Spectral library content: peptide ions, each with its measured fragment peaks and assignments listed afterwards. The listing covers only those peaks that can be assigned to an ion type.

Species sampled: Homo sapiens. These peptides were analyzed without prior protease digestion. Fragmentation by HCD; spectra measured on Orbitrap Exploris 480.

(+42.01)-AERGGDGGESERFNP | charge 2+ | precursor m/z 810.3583
114.055 73 b1
116.071 232 y1
120.081 141 imm. F
399.199 154 b3
533.285 127 y4
622.267 277 b12++
628.269 999 b6
689.313 246 y13++
695.809 113 b13++
749.355 175 y6
752.829 268 b14++
801.349 237 precursor-H2O++
871.353 278 b9
958.390 66 b10
992.444 954 y9
1087.427 134 b11
1164.500 64 y11
1221.511 279 y12
1226.510 138 b12-NH3
1373.570 95 b13-NH3
1487.610 89 b14-NH3
Conf.: high, 99%

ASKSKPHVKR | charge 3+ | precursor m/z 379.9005
129.115 55 imm. R
131.081 328 a2
159.077 166 b2
175.119 304 y1
198.125 136 int(SK-H2O)
216.134 514 int(SK)
235.119 91 int(PH)
270.174 89 y4++
303.213 130 y2
318.701 581 y5++
327.211 159 y8+++
344.228 51 int(KSK)
356.222 626 y9+++
373.901 95 precursor-H2O+++
382.747 123 y6++
402.284 241 y3
417.260 54 y7-H2O++
426.264 732 y7++
450.246 75 int(SKPH)
481.802 73 y8-NH3++
482.293 48 b9++
490.313 288 y8++
533.827 326 y9++
539.340 192 y4
636.394 999 y5
764.485 114 y6
851.516 174 y7
Conf.: high, 99%